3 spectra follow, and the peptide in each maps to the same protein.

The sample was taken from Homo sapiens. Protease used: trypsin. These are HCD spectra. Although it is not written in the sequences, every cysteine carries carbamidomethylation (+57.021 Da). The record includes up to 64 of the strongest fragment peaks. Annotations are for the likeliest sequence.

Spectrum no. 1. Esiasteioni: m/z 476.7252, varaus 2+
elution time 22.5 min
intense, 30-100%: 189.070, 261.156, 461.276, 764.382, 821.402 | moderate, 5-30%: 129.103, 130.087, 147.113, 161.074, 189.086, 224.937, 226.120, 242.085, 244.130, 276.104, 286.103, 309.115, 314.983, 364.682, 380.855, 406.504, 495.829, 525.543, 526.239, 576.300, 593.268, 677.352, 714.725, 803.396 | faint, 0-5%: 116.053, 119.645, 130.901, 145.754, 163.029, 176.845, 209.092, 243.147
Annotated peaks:
| m/z | ion |
|---|---|
| 147.113 | y1+ +K |
| 261.156 | y2+ +N |
| 461.276 | y4+ +SL |
| 576.300 | y5+ +D |
| 677.352 | y6+ +T |
| 764.382 | y7+ +S |
| 821.402 | y8+ +G |
| 189.070 | b2+ +MG |
| 276.104 | b3+ +S |
| 129.103 | y1-H2O+ |
| 130.087 | y1-NH3+ |
| 243.147 | y2-H2O+ |
| 244.130 | y2-NH3+ |
| 803.396 | y8-H2O+ |
| 161.074 | a2+ |
| 189.086 | int(ST) |
Peptide matches:
  MGSTDSLNK (prob. 99%)

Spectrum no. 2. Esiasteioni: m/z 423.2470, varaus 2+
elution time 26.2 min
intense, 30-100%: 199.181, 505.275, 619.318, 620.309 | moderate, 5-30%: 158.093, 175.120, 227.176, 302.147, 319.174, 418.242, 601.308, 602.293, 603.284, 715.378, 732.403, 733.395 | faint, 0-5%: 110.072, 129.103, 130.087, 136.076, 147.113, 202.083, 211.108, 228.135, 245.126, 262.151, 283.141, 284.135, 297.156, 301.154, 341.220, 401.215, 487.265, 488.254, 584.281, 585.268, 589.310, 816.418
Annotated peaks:
| m/z | ion |
|---|---|
| 175.120 | y1+ +R |
| 262.151 | y2+ +S |
| 319.174 | y3+ +G |
| 418.242 | y4+ +V |
| 505.275 | y5+ +S |
| 619.318 | y6+ +N |
| 732.403 | y7+ +L |
| 227.176 | b2+ +IL |
| 341.220 | b3+ +N |
| 158.093 | y1-NH3+ |
| 245.126 | y2-NH3+ |
| 302.147 | y3-NH3+ |
| 401.215 | y4-NH3+ |
| 487.265 | y5-H2O+ |
| 488.254 | y5-NH3+ |
| 601.308 | y6-H2O+ |
| 602.293 | y6-NH3+ |
| 301.154 | y6-H2O++ |
| 715.378 | y7-NH3+ |
| 199.181 | a2+ |
| 202.083 | int(NS) |
| 228.135 | int(LN) |
Peptide matches:
  ILNSVGSR (prob. 99%)

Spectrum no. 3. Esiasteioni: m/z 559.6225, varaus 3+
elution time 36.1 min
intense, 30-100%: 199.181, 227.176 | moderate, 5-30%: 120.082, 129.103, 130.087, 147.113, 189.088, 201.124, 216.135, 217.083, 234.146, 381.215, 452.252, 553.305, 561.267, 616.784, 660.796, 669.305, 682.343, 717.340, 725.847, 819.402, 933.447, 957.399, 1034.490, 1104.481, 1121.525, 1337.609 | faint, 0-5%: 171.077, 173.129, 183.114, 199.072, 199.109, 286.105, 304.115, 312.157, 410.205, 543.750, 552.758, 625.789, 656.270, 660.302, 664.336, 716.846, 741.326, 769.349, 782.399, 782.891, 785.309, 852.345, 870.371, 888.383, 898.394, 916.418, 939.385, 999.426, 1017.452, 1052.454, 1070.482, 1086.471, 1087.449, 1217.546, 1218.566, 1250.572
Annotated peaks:
| m/z | ion |
|---|---|
| 147.113 | y1+ +K |
| 234.146 | y2+ +S |
| 381.215 | y3+ +F |
| 452.252 | y4+ +A |
| 553.305 | y5+ +T |
| 682.343 | y6+ +E |
| 819.402 | y7+ +H |
| 410.205 | y7++ |
| 933.447 | y8+ +N |
| 1034.490 | y9+ +T |
| 1121.525 | y10+ +S |
| 561.267 | y10++ |
| 1250.572 | y11+ +E |
| 625.789 | y11++ |
| 1337.609 | y12+ +S |
| 669.305 | y12++ |
| 725.847 | y13++ +I |
| 227.176 | b2+ +IL |
| 129.103 | y1-H2O+ |
| 130.087 | y1-NH3+ |
| 216.135 | y2-H2O+ |
| 664.336 | y6-H2O+ |
| 916.418 | y8-NH3+ |
| 552.758 | y10-NH3++ |
| 616.784 | y11-H2O++ |
| 660.302 | y12-H2O++ |
| 660.796 | y12-NH3++ |
| 716.846 | y13-H2O++ |
| 717.340 | y13-NH3++ |
| 199.181 | a2+ |
| 171.077 | int(ST-H2O) |
| 173.129 | int(IS-CO) |
| 183.114 | int(IS-H2O) |
| 189.088 | int(ST) |
| 199.072 | int(SE-H2O) |
| 201.124 | int(IS) |
| 217.083 | int(SE) |
| 286.105 | int(SES-H2O) |
| 304.115 | int(SES) |
| 120.082 | immonium F |
Peptide matches:
  ILISESTNHETAFSK (prob. 99%)

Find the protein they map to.
Potassium voltage-gated channel subfamily A member 10 (KCNA10, Q16322).

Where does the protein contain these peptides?
ILISESTNHETAFSK (51-65), ILNSVGSR (483-490), MGSTDSLNK (491-499).

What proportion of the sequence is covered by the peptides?
Sequence coverage is 6% (32 of 511 residues).